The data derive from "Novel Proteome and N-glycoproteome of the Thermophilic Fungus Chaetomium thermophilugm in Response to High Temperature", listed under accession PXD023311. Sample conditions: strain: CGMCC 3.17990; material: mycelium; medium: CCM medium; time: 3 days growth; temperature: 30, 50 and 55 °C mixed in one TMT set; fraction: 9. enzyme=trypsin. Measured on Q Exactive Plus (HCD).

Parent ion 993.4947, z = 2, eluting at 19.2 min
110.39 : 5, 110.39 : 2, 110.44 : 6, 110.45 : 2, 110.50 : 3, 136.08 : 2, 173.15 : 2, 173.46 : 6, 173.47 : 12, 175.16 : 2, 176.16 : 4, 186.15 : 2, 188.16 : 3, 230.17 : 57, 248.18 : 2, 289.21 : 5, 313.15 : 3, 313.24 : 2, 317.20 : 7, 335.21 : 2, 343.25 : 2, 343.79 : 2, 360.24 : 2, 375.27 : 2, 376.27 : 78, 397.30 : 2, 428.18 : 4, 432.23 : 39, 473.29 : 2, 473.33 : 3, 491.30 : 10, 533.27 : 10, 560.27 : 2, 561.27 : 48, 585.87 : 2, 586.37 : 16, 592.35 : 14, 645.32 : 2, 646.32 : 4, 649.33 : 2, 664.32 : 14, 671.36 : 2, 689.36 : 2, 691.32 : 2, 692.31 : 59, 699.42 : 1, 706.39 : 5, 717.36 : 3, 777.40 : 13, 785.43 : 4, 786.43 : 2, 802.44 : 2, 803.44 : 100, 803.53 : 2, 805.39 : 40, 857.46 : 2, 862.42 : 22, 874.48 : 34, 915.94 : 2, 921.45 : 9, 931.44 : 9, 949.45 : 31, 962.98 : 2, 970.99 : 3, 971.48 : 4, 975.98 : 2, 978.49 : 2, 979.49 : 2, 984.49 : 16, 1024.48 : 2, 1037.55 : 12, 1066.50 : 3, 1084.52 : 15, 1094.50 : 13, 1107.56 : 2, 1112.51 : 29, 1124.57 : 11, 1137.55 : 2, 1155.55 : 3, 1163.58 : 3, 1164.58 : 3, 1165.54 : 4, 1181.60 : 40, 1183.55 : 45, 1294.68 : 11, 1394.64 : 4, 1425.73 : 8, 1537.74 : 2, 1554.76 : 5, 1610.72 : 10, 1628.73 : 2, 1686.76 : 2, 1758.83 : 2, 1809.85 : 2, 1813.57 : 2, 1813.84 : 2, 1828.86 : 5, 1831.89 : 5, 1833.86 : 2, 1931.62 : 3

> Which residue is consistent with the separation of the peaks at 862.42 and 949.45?
That is a gap of 87.03, so it matches serine (S) (residue mass 87.03).

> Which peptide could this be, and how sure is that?
[+229.1629]-SDEMIGSYAPNTDK[+229.1629]
Confidence: near certain

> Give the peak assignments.
803.44 y5 | 376.27 y1 | 692.31 b4 | 230.17 intact tag | 561.27 b3 | 1183.55 b9 | 1181.60 y9 | 805.39 b5 | 432.23 b2 | 874.48 y6 | 949.45 b7 | 1112.51 b8 | 862.42 b6 | 984.49 prec-H2O(2+) | 1084.52 a8 | 664.32 a4 | 592.35 y3 | 1094.50 b8-H2O | 777.40 a5 | 1037.55 y7 | 1124.57 y8 | 1294.68 y10 | 491.30 y2 | 533.27 a3 | 1610.72 b13 | 931.44 b7-H2O | 921.45 a7 | 1425.73 y11 | 317.20 b1 | 706.39 y4 | 1554.76 y12 | 289.21 a1 | 428.18 int PNTD | 1165.54 b9-H2O | 1394.64 b11 | 785.43 y5-H2O | 1155.55 a9 | 1164.58 y9-NH3 | 313.15 int PNT | 1163.58 y9-H2O | 689.36 y4-NH3 | 1537.74 y12-NH3 | 136.08 imm(Y) | 857.46 y6-NH3 | 473.29 y2-H2O

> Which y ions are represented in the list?
y1, y2, y3, y4, y5, y6, y7, y8, y9, y10, y11 and y12.

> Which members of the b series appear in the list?
b1, b2, b3, b4, b5, b6, b7, b8, b9, b11 and b13.

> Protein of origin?
Rho GDP-dissociation inhibitor-like protein (CTHT_0036910, G0S7N0, Chaetomium thermophilum), residues 162 to 175.

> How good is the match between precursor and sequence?
The m/z should be 993.4982 in theory, so the error is -3.5 ppm.